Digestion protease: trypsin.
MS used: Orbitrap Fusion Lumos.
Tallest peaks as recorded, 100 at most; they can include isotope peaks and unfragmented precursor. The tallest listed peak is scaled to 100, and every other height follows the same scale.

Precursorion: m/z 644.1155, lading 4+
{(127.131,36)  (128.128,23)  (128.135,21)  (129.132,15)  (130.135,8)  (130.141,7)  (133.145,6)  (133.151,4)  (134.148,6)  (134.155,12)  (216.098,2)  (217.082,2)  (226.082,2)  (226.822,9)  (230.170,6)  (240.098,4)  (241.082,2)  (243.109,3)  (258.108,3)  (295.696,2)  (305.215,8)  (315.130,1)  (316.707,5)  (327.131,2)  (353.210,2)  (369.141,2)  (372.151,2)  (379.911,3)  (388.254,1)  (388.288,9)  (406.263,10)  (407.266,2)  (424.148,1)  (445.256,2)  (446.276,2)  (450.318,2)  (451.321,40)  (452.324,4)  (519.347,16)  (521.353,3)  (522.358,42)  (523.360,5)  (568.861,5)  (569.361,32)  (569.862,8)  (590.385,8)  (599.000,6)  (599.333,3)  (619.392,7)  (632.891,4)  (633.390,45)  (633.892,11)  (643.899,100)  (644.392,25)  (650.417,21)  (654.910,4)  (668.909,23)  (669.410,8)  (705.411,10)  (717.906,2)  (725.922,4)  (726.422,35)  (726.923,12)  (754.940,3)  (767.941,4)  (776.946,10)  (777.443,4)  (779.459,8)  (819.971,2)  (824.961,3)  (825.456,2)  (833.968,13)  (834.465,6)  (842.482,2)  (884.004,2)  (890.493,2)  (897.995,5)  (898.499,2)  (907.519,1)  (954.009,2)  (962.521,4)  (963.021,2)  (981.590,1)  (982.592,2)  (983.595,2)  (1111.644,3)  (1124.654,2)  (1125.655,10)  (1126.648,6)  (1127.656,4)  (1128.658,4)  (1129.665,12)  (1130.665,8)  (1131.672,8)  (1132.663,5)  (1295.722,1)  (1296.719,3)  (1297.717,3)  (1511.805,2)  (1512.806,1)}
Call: (tmtpro)-TIADK(tmtpro)QADTNQEQAK(tmtpro) (99%)
Calculated mass: 2572.4278 Da
Precursor mass error: +2.0 ppm
Intensity explained: 65%
Precursor neutral mass: 2572.433 Da
Annotated peaks: b6^2 (633.390); y2 (522.358); y1 (451.321); reporter (127.131); b8^2 (726.422); b5^2 (569.361); b7^2 (668.909); reporter (128.128); reporter (128.135); y3 (650.417); b2 (519.347); reporter (129.132); b10^2 (833.968); reporter (134.155); b8^2 isotope (726.923); b6^2 isotope (633.892); b9^2 (776.946); b1 (406.263); b4 (705.411); reporter (130.135); whole tag (305.215); b7^2 isotope (669.410); y4 (779.459); b3 (590.385); b5^2 isotope (569.862); reporter (130.141); reporter (133.145); reporter (134.148); b10^2 isotope (834.465); b11^2 (897.995); y2 isotope (523.360); reporter (133.151); b9-18^2 (767.941); b12^2 (962.521); b9^2 isotope (777.443); internal-QE-18 (240.098); y1 isotope (452.324); internal-QE (258.108); internal-NQ (243.109); b10-18^2 (824.961); b8-17^2 (717.906); b11^2 isotope (898.499); y5-18^2 (445.256); y5-17 (890.493); b12^2 isotope (963.021); b1 isotope (407.266); b10-18^2 isotope (825.456); internal-NQE (372.151); b12-17^2 (954.009); internal-DT (217.082); internal-TN (216.098); internal-QAD (315.130); y5 (907.519)